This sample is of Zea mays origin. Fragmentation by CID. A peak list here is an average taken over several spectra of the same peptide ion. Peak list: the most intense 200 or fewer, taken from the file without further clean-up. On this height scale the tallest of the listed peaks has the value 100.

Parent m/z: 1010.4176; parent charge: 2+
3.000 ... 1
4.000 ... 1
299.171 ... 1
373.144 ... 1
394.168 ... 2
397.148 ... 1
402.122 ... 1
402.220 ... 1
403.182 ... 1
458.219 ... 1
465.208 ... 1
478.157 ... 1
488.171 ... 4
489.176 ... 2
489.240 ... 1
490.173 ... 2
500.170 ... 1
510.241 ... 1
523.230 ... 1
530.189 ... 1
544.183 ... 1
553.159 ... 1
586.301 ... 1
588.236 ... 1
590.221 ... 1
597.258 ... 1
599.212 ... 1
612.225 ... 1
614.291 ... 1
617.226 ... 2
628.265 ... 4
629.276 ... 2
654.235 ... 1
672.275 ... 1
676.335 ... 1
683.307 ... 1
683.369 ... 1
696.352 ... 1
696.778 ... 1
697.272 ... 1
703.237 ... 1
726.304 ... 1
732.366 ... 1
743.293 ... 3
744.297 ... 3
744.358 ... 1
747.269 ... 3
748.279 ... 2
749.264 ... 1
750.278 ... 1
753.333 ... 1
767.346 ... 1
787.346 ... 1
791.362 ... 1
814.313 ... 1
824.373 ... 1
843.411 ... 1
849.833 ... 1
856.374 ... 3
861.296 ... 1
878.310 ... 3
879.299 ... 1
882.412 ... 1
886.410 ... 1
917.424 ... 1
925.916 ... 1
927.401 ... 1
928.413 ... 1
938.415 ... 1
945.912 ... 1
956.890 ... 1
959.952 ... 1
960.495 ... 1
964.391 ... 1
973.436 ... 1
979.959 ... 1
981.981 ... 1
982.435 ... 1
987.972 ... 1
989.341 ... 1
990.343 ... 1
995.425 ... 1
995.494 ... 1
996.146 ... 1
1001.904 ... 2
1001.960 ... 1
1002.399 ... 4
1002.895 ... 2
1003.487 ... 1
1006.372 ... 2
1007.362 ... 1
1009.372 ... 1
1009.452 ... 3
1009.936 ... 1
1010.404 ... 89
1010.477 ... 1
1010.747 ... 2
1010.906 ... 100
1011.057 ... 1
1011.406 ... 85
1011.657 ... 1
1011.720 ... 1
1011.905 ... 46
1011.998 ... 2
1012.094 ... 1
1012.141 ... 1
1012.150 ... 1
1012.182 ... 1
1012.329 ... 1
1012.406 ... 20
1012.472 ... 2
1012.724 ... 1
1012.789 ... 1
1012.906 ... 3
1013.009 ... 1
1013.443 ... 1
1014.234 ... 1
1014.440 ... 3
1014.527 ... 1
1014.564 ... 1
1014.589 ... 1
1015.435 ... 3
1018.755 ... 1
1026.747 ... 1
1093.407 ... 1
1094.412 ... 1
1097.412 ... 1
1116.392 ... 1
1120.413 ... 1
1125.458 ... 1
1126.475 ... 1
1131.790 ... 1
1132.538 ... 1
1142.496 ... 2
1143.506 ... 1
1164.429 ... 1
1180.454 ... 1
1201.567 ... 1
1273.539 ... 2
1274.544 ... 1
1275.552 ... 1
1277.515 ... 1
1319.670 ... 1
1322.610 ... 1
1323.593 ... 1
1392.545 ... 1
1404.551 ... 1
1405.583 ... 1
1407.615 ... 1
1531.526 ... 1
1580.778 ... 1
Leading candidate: PGMSDQMMQSAIDYAC[Carbamidomethyl]SK
Certainty: confident, 99%
Not ruled out: n/a
Modified residues: carbamidomethylation on C16
Molecular formula: C81H130N22O30S4
Explained intensity: 77%
Ion assignments: 394.168: y3+ | 465.208: y4+ | 628.265: y5+ | 743.293: y6+ | 856.374: y7+ | 927.401: y8+ | 1014.440: y9+ | 1142.496: y10+ | 1273.539: y11+ | 1404.551: y12+ | 373.144: b4+ | 488.171: b5+ | 747.269: b7+ | 878.310: b8+ | 1006.372: b9+ | 1093.407: b10+ | 1164.429: b11+ | 1277.515: b12+ | 1392.545: b13+ | 1125.458: y10-NH3+ | 599.212: b6-NH3+ | 861.296: b8-NH3+ | 989.341: b9-NH3+ | 1001.904: precursor-NH3++ | 1010.404: precursor++ | 489.176: b5+ M+1 | 629.276: y5+ M+1 | 744.297: y6+ M+1 | 748.279: b7+ M+1 | 879.299: b8+ M+1 | 928.413: y8+ M+1 | 990.343: b9-NH3+ M+1 | 1007.362: b9+ M+1 | 1010.906: precursor++ M+1 | 1011.406: precursor++ M+2 | 1011.905: precursor++ M+3 | 1094.412: b10+ M+1 | 1126.475: y10-NH3+ M+1 | 1143.506: y10+ M+1 | 1274.544: y11+ M+1 | 1275.552: y11+ M+2